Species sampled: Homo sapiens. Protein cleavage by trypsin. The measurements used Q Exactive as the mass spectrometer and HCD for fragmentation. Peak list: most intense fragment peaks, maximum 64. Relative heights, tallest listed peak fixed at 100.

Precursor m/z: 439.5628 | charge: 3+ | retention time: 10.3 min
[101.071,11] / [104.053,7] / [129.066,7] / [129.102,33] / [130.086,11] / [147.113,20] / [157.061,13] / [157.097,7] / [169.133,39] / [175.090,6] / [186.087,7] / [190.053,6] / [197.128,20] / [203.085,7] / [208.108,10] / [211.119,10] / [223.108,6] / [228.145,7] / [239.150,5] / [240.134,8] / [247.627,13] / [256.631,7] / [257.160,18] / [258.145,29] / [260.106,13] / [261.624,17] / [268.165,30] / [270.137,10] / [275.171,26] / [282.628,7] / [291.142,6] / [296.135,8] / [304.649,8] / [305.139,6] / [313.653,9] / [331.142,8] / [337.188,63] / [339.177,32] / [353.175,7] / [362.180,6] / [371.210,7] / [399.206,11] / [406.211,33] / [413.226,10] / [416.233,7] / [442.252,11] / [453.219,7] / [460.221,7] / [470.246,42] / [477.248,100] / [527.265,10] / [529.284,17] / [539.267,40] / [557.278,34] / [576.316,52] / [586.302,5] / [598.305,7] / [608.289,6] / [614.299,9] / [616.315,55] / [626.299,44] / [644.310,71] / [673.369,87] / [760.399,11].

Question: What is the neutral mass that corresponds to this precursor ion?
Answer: The expression (m/z − 1.00728) × 3 evaluates to 1315.667 Da.

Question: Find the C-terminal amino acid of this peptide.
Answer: Lysine, i.e. K.

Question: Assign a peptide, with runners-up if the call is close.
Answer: ARGQGSSPVAMQK - near certain, 99%

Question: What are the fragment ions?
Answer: {"147.113": "y1", "275.171": "y2", "406.211": "y3", "477.248": "y4", "576.316": "y5", "673.369": "y6", "337.188": "y6++", "760.399": "y7", "228.145": "b2", "413.226": "b4", "470.246": "b5", "557.278": "b6", "644.310": "b7", "129.102": "y1-H2O", "130.086": "y1-NH3", "257.160": "y2-H2O", "258.145": "y2-NH3", "460.221": "y4-NH3", "211.119": "b2-NH3", "453.219": "b5-NH3", "539.267": "b6-H2O", "270.137": "b6-H2O++", "626.299": "b7-H2O", "313.653": "b7-H2O++", "362.180": "b8-H2O++", "442.252": "a5", "529.284": "a6", "616.315": "a7", "169.133": "internal PV-CO", "175.090": "internal AM-CO", "186.087": "internal GQ", "197.128": "internal PV", "203.085": "internal AM", "260.106": "internal MQ", "268.165": "internal PVA", "331.142": "internal AMQ", "399.206": "internal RGQG", "527.265": "internal PVAMQ", "101.071": "Imm-Q", "104.053": "Imm-M"}

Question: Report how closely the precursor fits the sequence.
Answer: Theoretical m/z = 439.5628, thus error = -0.1 ppm.

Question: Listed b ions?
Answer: b2, b4, b5, b6 and b7.

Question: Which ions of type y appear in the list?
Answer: y1, y2, y3, y4, y5, y6 and y7.

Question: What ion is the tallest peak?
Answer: Peak at m/z 477.248, assigned y4: the last 4 residues (AMQK), charge 1+.